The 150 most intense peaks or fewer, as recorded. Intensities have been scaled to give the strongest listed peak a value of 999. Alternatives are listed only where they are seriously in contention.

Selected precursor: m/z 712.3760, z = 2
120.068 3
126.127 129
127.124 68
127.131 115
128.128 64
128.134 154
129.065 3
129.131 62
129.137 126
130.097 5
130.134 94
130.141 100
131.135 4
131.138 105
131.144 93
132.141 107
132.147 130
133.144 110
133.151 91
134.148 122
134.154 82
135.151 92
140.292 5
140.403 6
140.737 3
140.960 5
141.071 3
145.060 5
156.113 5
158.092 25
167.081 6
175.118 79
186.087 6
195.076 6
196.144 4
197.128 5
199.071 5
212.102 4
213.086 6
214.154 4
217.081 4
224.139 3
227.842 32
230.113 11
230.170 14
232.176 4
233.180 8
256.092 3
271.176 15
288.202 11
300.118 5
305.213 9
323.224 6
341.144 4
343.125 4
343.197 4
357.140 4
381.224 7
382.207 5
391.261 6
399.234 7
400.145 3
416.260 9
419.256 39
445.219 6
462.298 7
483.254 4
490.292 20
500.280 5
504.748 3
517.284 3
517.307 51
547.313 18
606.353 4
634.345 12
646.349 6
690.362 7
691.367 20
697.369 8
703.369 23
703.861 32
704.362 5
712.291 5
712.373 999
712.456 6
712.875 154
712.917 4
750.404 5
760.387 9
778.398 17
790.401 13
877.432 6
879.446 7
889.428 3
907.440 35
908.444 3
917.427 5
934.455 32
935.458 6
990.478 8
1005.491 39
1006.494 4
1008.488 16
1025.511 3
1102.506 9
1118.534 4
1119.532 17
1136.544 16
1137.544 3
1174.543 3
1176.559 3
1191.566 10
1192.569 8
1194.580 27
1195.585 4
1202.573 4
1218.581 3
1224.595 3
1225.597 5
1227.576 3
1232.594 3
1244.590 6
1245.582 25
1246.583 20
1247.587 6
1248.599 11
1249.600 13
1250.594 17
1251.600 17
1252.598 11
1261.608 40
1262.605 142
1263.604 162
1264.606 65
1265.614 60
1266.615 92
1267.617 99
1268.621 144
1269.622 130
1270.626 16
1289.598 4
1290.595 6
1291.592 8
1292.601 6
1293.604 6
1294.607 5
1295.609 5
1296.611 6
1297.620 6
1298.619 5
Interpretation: (+304.21)-NAGSGSETQLR
Certainty: high, 99%
Modified residues: a TMTpro tag on the N-terminus
Chemical formula: C51[13C]7H99N17[15N]2O22
Precursor error: -0.9 ppm
Matched intensity: 71%
Cleavages seen: 10 of 10
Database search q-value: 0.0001
Protein match: Nucleolar MIF4G domain-containing protein 1 (NOM1, Q5C9Z4)
Peak labels: {"175.118": "y(1)+", "288.202": "y(2)+", "416.260": "y(3)+", "517.307": "y(4)+", "646.349": "y(5)+", "790.401": "y(7)+", "877.432": "y(8)+", "934.455": "y(9)+", "1005.491": "y(10)+", "419.256": "b(1)+", "490.292": "b(2)+", "547.313": "b(3)+", "634.345": "b(4)+", "691.367": "b(5)+", "778.398": "b(6)+", "907.440": "b(7)+", "1008.488": "b(8)+", "1136.544": "b(9)+", "158.092": "y(1)-NH3+", "271.176": "y(2)-NH3+", "399.234": "y(3)-NH3+", "500.280": "y(4)-NH3+", "917.427": "y(9)-NH3+", "760.387": "b(6)-H2O+", "889.428": "b(7)-H2O+", "990.478": "b(8)-H2O+", "1118.534": "b(9)-H2O+", "1232.594": "b(10)-NH3+", "391.261": "a(1)+", "462.298": "a(2)+", "606.353": "a(4)+", "750.404": "a(6)+", "879.446": "a(7)+", "703.369": "p-H2O++", "703.861": "p-NH3++", "712.373": "p++", "343.197": "internal TQL", "305.213": "tag ion", "126.127": "tag reporter", "127.124": "tag reporter", "127.131": "tag reporter", "128.128": "tag reporter", "128.134": "tag reporter", "129.131": "tag reporter", "129.137": "tag reporter", "130.134": "tag reporter", "130.141": "tag reporter", "131.135": "tag reporter", "131.138": "tag reporter", "131.144": "tag reporter", "132.141": "tag reporter", "132.147": "tag reporter", "133.144": "tag reporter", "133.151": "tag reporter", "134.148": "tag reporter", "134.154": "tag reporter", "135.151": "tag reporter", "704.362": "p-NH3++ M+1", "712.875": "p++ M+1", "908.444": "b(7)+ M+1", "935.458": "y(9)+ M+1", "1006.494": "y(10)+ M+1", "1137.544": "b(9)+ M+1"}

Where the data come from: Source species: Homo sapiens. Cell pellets lysed in guanidine HCl, reduced, alkylated, LysC/trypsin digested, TMTpro 18-plex labelled and pooled; TiO2 phosphopeptide enrichment with flow-through kept; high-pH reversed-phase fractionation; Orbitrap LC-MS/MS with HCD MS2. Proteolysis was carried out with trypsin. Fragmented using HCD.